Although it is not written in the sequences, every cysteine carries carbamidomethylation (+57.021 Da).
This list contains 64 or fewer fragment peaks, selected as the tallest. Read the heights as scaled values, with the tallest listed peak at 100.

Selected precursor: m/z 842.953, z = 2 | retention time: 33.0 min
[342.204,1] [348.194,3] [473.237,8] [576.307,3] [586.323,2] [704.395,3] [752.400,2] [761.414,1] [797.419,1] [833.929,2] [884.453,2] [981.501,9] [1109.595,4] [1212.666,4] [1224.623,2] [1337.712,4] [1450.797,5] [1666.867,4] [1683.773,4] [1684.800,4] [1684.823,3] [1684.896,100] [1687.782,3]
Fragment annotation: y4 (473.24), y5 +L (586.32), y7 +PN (797.42), y8 +S (884.45), y9 +P (981.50), y10 +K (1109.60), y11 +D (1224.62), y12 +L (1337.71), y13 +I (1450.80), y14^2+ +A (761.41), b3 +YAI (348.19), b5 +LD (576.31), b6 +K (704.40), b11 (1212.67), p (1684.90), internal ILD (342.20)
Match: YAILDKPSPNLPNDK (confident)
Elemental formula: C76H121N19O24 | Matched intensity: 88% | Backbone bonds with an ion: 10 of 14 | Neutral mass: 1683.891 Da | Order not shown by the fragments: P9-N10, P12-K15

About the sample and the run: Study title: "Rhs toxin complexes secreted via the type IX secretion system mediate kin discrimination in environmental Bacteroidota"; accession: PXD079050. The sample originates from Chryseobacterium nematophagum. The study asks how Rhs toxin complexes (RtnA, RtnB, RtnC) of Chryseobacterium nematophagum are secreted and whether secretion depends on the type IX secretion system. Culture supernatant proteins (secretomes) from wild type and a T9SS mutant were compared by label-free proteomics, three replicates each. Conditions of this sample: material: culture supernatant (secreted proteins); time: overnight culture; extract: TCA precipitation. Peptides were produced with trypsin as the protease. MS instrument: timsTOF HT.